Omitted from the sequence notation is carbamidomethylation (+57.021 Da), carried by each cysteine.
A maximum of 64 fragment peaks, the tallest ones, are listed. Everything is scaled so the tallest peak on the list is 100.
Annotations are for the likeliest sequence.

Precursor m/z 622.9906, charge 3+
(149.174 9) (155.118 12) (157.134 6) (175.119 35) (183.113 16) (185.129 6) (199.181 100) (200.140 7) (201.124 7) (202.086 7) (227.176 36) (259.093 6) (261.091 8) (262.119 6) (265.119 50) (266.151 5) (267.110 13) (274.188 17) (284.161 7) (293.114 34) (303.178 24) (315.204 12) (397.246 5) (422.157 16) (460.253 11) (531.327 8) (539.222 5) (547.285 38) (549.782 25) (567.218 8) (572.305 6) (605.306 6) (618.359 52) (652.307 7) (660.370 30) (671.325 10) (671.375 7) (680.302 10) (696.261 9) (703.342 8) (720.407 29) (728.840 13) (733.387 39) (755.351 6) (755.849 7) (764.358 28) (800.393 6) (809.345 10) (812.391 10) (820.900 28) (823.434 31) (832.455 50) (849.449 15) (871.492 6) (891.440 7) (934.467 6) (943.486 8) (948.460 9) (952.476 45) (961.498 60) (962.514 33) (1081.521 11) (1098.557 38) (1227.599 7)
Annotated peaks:
y1 +R 175.119
y5 531.327
y6 +S 618.359
y7 +D 733.387
y8 +V 832.455
y9 +E 961.498
y10 +H 1098.557
y10²⁺ 549.782
y11 +E 1227.599
y12²⁺ +N 671.325
y13²⁺ +D 728.840
y14²⁺ +A 764.358
y15²⁺ +I 820.900
b2 +II 227.176
y9-H2O 943.486
y10-NH3 1081.521
y14-H2O²⁺ 755.351
y14-NH3²⁺ 755.849
y15-NH3²⁺ 812.391
a2 199.181
internal IA-CO 157.134
internal IA 185.129
internal EH 267.110
Sequence: IIIADNEHEVDSGSVIR [0.99]
Chemical formula: C79H131N23O29
Theoretical neutral mass: 1865.9483 Da
Explained intensity: 50%
Cleavages seen: 12 of 16
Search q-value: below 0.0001
From protein: DNA-directed RNA polymerase subunit beta' (rpoC, Q8RHI7)
Position in protein: 939-955
Neutral mass: 1865.950 Da
Order not fixed by the main ion series: G13-I16

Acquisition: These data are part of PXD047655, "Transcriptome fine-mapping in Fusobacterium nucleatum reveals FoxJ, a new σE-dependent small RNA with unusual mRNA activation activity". The analysed material came from Fusobacterium nucleatum subsp. nucleatum ATCC 23726. Experimental condition: strain: ATCC 23726; material: cells; genome: NZ_CP028109.1. Proteins were cut into peptides with trypsin. Fragmentation was carried out by HCD, with Orbitrap Fusion as the instrument.